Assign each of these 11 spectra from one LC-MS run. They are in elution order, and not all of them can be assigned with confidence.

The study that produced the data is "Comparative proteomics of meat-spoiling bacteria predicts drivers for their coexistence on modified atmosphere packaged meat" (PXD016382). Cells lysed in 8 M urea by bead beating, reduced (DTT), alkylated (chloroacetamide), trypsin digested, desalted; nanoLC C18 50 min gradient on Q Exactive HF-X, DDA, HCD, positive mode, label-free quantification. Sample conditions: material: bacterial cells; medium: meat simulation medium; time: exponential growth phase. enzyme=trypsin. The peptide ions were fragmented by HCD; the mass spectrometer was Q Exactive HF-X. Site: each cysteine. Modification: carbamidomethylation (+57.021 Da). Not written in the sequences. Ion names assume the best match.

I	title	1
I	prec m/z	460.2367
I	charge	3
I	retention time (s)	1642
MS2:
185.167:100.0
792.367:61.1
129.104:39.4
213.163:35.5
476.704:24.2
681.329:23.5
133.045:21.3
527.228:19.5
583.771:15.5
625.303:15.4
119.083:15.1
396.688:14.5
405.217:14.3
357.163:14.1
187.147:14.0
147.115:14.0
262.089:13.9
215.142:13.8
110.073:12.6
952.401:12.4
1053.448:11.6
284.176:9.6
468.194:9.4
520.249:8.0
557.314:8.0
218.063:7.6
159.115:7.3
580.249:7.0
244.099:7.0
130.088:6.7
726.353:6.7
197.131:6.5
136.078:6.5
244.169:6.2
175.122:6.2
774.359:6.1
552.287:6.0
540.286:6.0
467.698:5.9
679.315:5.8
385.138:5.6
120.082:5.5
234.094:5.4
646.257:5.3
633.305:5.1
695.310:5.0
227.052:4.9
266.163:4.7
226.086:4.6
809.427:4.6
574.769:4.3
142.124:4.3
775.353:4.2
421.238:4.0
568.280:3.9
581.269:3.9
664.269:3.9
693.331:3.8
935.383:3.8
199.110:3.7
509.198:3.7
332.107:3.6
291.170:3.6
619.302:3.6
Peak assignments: 147.115 [y1 +K] | 284.176 [y2 +H] | 421.238 [y3 +H] | 581.269 [y4 +C] | 695.310 [y5 +N] | 792.367 [y6 +P] | 396.688 [y6^2] | 952.401 [y7 +C] | 476.704 [y7^2] | 1053.448 [y8 +T] | 527.228 [y8^2] | 583.771 [y9^2 +I] | 633.305 [y10^2 +V] | 213.163 [b2 +IV] | 129.104 [y1-H2O] | 130.088 [y1-NH3] | 266.163 [y2-H2O] | 468.194 [y7-NH3^2] | 574.769 [y9-H2O^2] | 185.167 [a2] | 187.147 [int IT-CO] | 197.131 [int IT-H2O] | 215.142 [int IT] | 234.094 [int TC-CO] | 262.089 [int TC] | 509.198 [int PNCH] | 646.257 [int PNCHH] | 110.073 [imm(H)] | 133.045 [imm(C(cam))]
Ranked matches:
* IVITCPNCHHK (prob. 99%)
Calculated mass: 1377.6646 Da | Precursor error: +17.2 ppm | Bond coverage: 10 of 10 | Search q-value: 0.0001 | Neutral mass: 1377.688 Da | Residues whose order the peaks leave open: none

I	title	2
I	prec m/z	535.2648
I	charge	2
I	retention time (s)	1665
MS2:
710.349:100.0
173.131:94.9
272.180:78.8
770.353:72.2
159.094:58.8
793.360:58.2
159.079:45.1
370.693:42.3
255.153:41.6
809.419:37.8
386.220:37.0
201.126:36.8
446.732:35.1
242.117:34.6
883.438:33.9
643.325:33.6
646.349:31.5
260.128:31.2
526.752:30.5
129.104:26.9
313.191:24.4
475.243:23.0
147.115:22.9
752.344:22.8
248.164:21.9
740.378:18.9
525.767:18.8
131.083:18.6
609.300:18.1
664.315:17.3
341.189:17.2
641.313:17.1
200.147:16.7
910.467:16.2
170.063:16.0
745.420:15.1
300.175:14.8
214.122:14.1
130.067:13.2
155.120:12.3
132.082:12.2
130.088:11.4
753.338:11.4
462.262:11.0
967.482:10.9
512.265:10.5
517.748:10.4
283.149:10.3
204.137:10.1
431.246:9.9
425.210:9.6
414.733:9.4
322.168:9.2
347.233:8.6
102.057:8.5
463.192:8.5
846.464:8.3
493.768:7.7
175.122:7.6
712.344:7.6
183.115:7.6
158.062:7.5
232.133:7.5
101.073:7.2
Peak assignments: 147.115 [y1 +K] | 204.137 [y2 +G] | 512.265 [y5 +NGH] | 641.313 [y6 +E] | 770.353 [y7 +E] | 883.438 [y8 +L] | 300.175 [b2 +WL] | 129.104 [y1-H2O] | 130.088 [y1-NH3] | 752.344 [y7-H2O] | 272.180 [a2] | 526.752 [precursor-NH3^2] | 102.057 [imm(E)] | 159.094 [imm(W)]
Ranked matches:
* WLEENGHGK (prob. 99%)
Calculated mass: 1068.4989 Da | Precursor error: +15.1 ppm | Bond coverage: 6 of 8 | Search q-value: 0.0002 | Neutral mass: 1068.515 Da | Residues whose order the peaks leave open: N5-H7
Another precursor seems to contribute: TGTVTM(ox)DVTK, charge 2, m/z 534.77; its peaks: 159.079 [b2] | 248.164 [y2] | 260.128 [b3] | 347.233 [y3] | 462.262 [y4] | 609.300 [y5] | 710.349 [y6] | 809.419 [y7] | 910.467 [y8]

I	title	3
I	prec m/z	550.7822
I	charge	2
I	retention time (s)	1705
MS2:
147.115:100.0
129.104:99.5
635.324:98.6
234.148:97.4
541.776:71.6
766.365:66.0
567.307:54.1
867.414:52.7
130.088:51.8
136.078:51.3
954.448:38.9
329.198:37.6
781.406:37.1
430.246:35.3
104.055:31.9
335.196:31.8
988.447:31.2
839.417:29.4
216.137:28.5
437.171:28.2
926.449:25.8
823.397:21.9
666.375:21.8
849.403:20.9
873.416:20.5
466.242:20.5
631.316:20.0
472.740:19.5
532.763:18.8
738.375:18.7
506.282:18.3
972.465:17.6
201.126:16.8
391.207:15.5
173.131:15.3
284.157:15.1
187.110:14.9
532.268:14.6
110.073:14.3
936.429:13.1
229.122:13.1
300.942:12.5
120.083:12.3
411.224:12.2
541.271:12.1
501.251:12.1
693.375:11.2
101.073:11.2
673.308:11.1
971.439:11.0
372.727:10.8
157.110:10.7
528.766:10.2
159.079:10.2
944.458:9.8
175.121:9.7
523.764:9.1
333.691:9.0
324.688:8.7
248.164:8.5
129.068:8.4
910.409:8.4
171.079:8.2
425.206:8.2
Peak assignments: 147.115 [y1 +K] | 234.148 [y2 +S] | 335.196 [y3 +T] | 466.242 [y4 +M] | 944.458 [y8] | 506.282 [b4] | 635.324 [b5 +E] | 766.365 [b6 +M] | 867.414 [b7 +T] | 954.448 [b8 +S] | 129.104 [y1-H2O] | 130.088 [y1-NH3] | 216.137 [y2-H2O] | 839.417 [y7-H2O] | 926.449 [y8-H2O] | 849.403 [b7-H2O] | 425.206 [b7-H2O^2] | 936.429 [b8-H2O] | 738.375 [a6] | 541.776 [precursor-H2O^2] | 187.110 [int SV] | 104.055 [imm(M)] | 136.078 [imm(Y)]
Ranked matches:
* RSVYEMTSK (prob. 99%)
Calculated mass: 1099.5332 Da | Precursor error: +15.1 ppm | Bond coverage: 6 of 8 | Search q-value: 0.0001 | Neutral mass: 1099.550 Da | Residues whose order the peaks leave open: S2-Y4
Another precursor seems to contribute: TGYDVHTPGR, charge 2, m/z 551.78; its peaks: 159.079 [b2] | 175.121 [y1] | 329.198 [y3] | 430.246 [y4] | 437.171 [b4] | 567.307 [y5] | 666.375 [y6] | 673.308 [b6] | 781.406 [y7]

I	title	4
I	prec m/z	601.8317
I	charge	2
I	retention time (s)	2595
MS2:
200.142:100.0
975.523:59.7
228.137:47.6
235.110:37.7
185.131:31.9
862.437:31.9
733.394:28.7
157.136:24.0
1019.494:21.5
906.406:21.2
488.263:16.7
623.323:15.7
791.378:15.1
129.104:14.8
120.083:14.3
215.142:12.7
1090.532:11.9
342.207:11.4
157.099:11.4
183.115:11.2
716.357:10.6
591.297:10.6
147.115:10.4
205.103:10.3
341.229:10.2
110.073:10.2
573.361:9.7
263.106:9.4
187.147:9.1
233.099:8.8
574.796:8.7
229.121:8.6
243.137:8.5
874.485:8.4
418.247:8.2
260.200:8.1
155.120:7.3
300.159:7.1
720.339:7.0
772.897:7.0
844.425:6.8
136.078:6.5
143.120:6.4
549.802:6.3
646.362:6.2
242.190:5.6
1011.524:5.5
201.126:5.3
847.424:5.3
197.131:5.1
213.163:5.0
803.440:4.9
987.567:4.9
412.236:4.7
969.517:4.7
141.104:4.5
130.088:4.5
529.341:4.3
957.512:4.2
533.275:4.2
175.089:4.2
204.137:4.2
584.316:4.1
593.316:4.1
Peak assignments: 147.115 [y1 +K] | 418.247 [y3 +RD] | 533.275 [y4 +D] | 646.362 [y5 +L] | 733.394 [y6 +S] | 862.437 [y7 +E] | 975.523 [y8 +L] | 488.263 [y8^2] | 228.137 [b2 +NI] | 129.104 [y1-H2O] | 130.088 [y1-NH3] | 844.425 [y7-H2O] | 957.512 [y8-H2O] | 200.142 [a2] | 593.316 [precursor-NH3^2] | 183.115 [int SL-H2O] | 201.126 [int SL] | 215.142 [int LE-CO] | 229.121 [int LD] | 243.137 [int LE]
Ranked matches:
* NILESLDRDK (prob. 99%)
Calculated mass: 1201.6303 Da | Precursor error: +15.4 ppm | Bond coverage: 7 of 9 | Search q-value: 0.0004 | Neutral mass: 1201.649 Da | Residues whose order the peaks leave open: N1-I2, R8-D9
Another precursor seems to contribute: IALDAEGNWSK, charge 2, m/z 602.31; its peaks: 185.131 [b2] | 591.297 [y5] | 720.339 [y6] | 791.378 [y7] | 906.406 [y8] | 1019.494 [y9] | 1090.532 [y10]

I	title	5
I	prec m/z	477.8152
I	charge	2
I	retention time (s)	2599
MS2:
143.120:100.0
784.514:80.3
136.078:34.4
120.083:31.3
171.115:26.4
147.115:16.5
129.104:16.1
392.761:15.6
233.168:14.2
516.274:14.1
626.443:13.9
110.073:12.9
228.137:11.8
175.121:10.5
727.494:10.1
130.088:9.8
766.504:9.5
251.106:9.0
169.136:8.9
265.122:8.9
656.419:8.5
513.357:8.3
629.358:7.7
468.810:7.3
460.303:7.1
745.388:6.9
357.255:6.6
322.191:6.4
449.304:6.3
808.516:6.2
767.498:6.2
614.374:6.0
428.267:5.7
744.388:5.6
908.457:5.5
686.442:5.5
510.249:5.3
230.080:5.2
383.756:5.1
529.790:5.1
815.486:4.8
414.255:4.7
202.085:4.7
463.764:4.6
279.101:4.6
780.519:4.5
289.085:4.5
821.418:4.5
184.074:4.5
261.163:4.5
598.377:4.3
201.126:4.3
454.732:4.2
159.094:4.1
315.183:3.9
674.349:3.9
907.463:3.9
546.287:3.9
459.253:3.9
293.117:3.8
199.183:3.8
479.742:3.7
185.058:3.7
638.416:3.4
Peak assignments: 147.115 [y1 +K] | 357.255 [y3 +PI] | 201.126 [b2 +TV] | 598.377 [b5 +LRQ] | 808.516 [b7 +PI] | 129.104 [y1-H2O] | 130.088 [y1-NH3] | 780.519 [a7] | 468.810 [precursor-H2O^2]
Ranked matches:
* TVLRQPIK (prob. 70%)
Neutral mass: 953.616 Da
Another precursor seems to contribute: NDYEYDLGHFR, charge 3, m/z 476.88; its peaks: 175.121 [y1] | 230.080 [b2] | 322.191 [y2] | 459.253 [y3] | 516.274 [y4] | 629.358 [y5] | 744.388 [y6]

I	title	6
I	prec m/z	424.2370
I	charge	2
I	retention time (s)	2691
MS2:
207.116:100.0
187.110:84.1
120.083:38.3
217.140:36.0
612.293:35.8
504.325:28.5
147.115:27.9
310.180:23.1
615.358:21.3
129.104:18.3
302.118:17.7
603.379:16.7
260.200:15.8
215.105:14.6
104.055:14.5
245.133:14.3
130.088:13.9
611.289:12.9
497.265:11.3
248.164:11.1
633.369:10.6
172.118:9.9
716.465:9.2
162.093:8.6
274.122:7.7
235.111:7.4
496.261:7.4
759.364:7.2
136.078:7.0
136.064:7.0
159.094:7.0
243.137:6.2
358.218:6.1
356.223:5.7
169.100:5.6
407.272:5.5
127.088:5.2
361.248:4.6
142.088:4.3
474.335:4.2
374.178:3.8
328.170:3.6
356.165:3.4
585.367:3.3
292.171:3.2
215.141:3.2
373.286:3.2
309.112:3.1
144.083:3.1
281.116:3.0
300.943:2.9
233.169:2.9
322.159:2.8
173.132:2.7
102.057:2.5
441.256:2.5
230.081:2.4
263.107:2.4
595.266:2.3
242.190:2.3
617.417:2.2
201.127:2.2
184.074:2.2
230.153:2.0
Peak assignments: 147.115 [y1 +K] | 260.200 [y2 +L] | 407.272 [y3 +F] | 504.325 [y4 +P] | 633.369 [y5 +E] | 215.105 [b2 +DV] | 129.104 [y1-H2O] | 130.088 [y1-NH3] | 242.190 [y2-H2O] | 615.358 [y5-H2O] | 187.110 [a2] | 356.165 [int EPF-H2O] | 358.218 [int PFL] | 374.178 [int EPF] | 102.057 [imm(E)] | 120.083 [imm(F)]
Ranked matches:
* DVEPFLK (prob. 99%)
Calculated mass: 846.4487 Da | Precursor error: +12.6 ppm | Bond coverage: 5 of 6 | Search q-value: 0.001 | Neutral mass: 846.459 Da | Residues whose order the peaks leave open: D1-V2

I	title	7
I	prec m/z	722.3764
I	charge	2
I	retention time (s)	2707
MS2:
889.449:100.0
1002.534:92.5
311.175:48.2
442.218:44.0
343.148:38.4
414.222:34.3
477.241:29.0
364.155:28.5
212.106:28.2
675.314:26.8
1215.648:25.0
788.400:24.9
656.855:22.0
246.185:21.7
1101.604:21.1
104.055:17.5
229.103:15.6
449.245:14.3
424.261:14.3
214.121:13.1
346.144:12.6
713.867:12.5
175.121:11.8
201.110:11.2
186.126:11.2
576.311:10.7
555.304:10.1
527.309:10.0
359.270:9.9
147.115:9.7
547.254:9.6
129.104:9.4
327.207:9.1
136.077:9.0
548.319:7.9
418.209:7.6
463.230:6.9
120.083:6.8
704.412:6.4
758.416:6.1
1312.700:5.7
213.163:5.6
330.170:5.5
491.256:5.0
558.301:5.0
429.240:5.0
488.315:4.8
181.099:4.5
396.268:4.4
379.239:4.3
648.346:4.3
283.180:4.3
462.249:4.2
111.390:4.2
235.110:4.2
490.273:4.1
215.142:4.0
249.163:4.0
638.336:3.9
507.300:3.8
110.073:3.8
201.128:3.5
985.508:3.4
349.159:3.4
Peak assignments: 175.121 [y1 +R] | 418.209 [y3 +NE] | 547.254 [y4 +E] | 675.314 [y5 +Q] | 788.400 [y6 +I] | 889.449 [y7 +T] | 1002.534 [y8 +I] | 1101.604 [y9 +V] | 1215.648 [y10 +N] | 1312.700 [y11 +P] | 656.855 [y11^2] | 229.103 [b2 +MP] | 343.148 [b3 +N] | 442.218 [b4 +V] | 555.304 [b5 +I] | 985.508 [y8-NH3] | 648.346 [y11-NH3^2] | 638.336 [b6-H2O] | 201.110 [a2] | 414.222 [a4] | 527.309 [a5] | 713.867 [precursor-NH3^2] | 186.126 [int NV-CO] | 212.106 [int PN] | 213.163 [int VI] | 214.121 [int NV] | 215.142 [int IT] | 311.175 [int PNV] | 327.207 [int NVI] | 424.261 [int PNVI] | 104.055 [imm(M)]
Ranked matches:
* MPNVITIQENER (prob. 99%)
Calculated mass: 1442.7188 Da | Precursor error: +13.5 ppm | Bond coverage: 10 of 11 | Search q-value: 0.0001 | Neutral mass: 1442.738 Da | Residues whose order the peaks leave open: N10-E11

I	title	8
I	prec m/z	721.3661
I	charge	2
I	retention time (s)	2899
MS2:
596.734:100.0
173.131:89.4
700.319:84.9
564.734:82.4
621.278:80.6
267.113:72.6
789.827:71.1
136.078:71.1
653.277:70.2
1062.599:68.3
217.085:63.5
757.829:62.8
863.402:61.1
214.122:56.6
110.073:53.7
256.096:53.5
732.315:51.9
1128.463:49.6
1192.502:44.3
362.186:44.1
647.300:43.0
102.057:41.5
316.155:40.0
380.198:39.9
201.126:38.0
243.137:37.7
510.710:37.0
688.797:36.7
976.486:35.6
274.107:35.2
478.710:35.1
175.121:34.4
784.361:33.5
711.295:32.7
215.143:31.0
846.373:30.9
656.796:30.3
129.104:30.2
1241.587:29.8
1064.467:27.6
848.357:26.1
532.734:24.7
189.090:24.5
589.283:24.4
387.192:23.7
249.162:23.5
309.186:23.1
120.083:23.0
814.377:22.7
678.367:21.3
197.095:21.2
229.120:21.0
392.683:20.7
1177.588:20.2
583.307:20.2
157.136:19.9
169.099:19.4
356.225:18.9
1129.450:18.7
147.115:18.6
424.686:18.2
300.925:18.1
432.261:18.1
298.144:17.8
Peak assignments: 175.121 [y1 +R] | 432.261 [y4 +TVG] | 678.367 [y6 +M(ox)V] | 1241.587 [y11] | 201.126 [b2 +SI] | 316.155 [b3 +D] | 387.192 [b4 +A] | 298.144 [b3-H2O] | 173.131 [a2] | 136.078 [imm(Y)]
Ranked matches:
* SIDADYVM(ox)VTVGR (prob. 99%)
Calculated mass: 1440.6919 Da | Precursor error: +17.9 ppm | Bond coverage: 6 of 12 | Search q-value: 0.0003 | Neutral mass: 1440.718 Da | Residues whose order the peaks leave open: S1-I2, D5-V7, M8-V9, T10-G12

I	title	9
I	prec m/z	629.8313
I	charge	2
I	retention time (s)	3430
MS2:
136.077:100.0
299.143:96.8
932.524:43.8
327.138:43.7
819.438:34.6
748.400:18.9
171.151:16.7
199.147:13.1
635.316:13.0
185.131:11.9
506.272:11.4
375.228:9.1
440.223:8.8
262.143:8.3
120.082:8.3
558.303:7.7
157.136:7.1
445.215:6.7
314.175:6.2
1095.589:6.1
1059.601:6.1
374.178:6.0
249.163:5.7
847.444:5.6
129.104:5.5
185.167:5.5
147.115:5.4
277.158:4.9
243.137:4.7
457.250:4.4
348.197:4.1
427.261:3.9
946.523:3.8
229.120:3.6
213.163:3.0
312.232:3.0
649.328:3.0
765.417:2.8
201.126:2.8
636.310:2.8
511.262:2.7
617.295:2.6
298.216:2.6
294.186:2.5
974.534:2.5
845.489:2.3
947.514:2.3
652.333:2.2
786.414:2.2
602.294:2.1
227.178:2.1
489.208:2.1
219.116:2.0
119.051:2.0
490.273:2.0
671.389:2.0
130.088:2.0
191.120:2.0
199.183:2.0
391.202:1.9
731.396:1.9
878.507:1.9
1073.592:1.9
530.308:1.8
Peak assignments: 147.115 [y1 +K] | 262.143 [y2 +D] | 375.228 [y3 +L] | 506.272 [y4 +M] | 635.316 [y5 +E] | 748.400 [y6 +I] | 819.438 [y7 +A] | 932.524 [y8 +L] | 1095.589 [y9 +Y] | 327.138 [b2 +YY] | 440.223 [b3 +L] | 511.262 [b4 +A] | 129.104 [y1-H2O] | 130.088 [y1-NH3] | 299.143 [a2] | 157.136 [int LA-CO] | 185.131 [int LA] | 201.126 [int LD-CO] | 229.120 [int LD] | 243.137 [int IE] | 249.163 [int YL-CO] | 277.158 [int YL] | 298.216 [int LAI] | 314.175 [int AIE] | 348.197 [int YLA] | 374.178 [int IEM] | 427.261 [int LAIE] | 445.215 [int AIEM] | 489.208 [int EMLD] | 136.077 [imm(Y)]
Ranked matches:
* YYLAIEMLDK (prob. 99%)
Calculated mass: 1257.6315 Da | Precursor error: +13.1 ppm | Bond coverage: 9 of 9 | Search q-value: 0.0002 | Neutral mass: 1257.648 Da | Residues whose order the peaks leave open: none

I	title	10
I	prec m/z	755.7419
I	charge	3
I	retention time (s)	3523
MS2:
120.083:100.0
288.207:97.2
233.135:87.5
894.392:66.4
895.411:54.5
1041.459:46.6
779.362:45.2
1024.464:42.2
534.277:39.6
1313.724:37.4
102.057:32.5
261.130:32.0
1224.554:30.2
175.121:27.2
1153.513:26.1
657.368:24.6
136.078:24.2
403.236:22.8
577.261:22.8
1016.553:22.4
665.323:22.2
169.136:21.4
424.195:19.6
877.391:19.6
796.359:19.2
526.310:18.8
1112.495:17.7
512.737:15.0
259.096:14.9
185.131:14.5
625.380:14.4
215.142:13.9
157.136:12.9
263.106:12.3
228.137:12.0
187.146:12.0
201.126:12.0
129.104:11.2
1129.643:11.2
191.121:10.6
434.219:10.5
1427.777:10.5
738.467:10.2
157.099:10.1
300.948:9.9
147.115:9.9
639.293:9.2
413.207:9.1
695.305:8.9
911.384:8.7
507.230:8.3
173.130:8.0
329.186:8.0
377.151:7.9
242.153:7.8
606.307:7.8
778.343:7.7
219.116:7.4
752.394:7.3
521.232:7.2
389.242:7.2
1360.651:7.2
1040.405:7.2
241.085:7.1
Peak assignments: 147.115 [y1 +K] | 389.242 [y3 +LE] | 526.310 [y4 +H] | 625.380 [y5 +V] | 738.467 [y6 +I] | 1016.553 [y8 +DY] | 1129.643 [y9 +I] | 1313.724 [y11 +PS] | 657.368 [y11^2] | 1427.777 [y12 +N] | 261.130 [b2 +M(ox)I] | 424.195 [b3 +Y] | 129.104 [y1-H2O] | 507.230 [b4-H2O] | 606.307 [b5-H2O] | 233.135 [a2] | 329.186 [int TLN] | 413.207 [int PSID] | 102.057 [imm(E)] | 136.078 [imm(Y)]
Ranked matches:
* M(ox)IYTVTLNPSIDYIVHLEK (prob. 90%)
Calculated mass: 2264.1763 Da | Precursor error: +12.2 ppm | Bond coverage: 11 of 18 | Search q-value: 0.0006 | Neutral mass: 2264.204 Da | Residues whose order the peaks leave open: M1-I2, T4-L7, P9-S10, D12-Y13, L17-E18
Another precursor seems to contribute: LAEEHDTVEEAFDNMMDIR, charge 3, m/z 755.68; its peaks: 175.121 [y1] | 185.131 [b2] | 288.207 [y2] | 403.236 [y3] | 534.277 [y4] | 665.323 [y5] | 695.305 [b6] | 779.362 [y6] | 796.359 [b7] | 894.392 [y7] | 1024.464 [b9] | 1041.459 [y8] | 1112.495 [y9] | 1153.513 [b10] | 1224.554 [b11]

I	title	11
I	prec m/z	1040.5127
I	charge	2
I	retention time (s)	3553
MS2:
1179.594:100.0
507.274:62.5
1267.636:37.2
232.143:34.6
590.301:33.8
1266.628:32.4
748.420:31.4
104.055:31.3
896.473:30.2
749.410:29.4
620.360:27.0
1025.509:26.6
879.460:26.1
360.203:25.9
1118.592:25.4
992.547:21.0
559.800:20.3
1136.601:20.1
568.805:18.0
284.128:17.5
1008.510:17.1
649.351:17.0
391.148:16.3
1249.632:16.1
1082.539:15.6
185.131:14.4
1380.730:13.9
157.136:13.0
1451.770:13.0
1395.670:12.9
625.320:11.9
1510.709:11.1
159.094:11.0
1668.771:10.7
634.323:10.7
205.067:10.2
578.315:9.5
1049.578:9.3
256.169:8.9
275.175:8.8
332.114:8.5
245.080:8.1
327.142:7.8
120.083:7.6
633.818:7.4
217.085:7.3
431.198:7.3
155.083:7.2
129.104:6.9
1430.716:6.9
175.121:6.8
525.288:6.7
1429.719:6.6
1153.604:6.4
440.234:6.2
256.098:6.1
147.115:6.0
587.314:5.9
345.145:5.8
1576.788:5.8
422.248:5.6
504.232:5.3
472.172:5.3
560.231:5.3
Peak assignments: 147.115 [y1 +K] | 275.175 [y3 +GA] | 422.248 [y4 +F] | 1025.509 [y9] | 1153.604 [y10 +K] | 1429.719 [y12 +FE] | 1576.788 [y13 +F] | 205.067 [b2 +GM(ox)] | 391.148 [b3 +W] | 504.232 [b4 +L] | 129.104 [y1-H2O] | 440.234 [b4-CH4SO] | 1008.510 [precursor-CH4SO^2] | 104.055 [imm(M)] | 120.083 [imm(F)] | 159.094 [imm(W)] | 1430.716 [y12 M+1]
Ranked matches:
* GM(ox)WLFFEKPETEFFGAK (prob. 90%)
Calculated mass: 2078.9812 Da | Precursor error: +14.3 ppm | Bond coverage: 9 of 16 | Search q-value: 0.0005 | Neutral mass: 2079.011 Da | Residues whose order the peaks leave open: G1-M2, F6-E7, P9-F13, G15-A16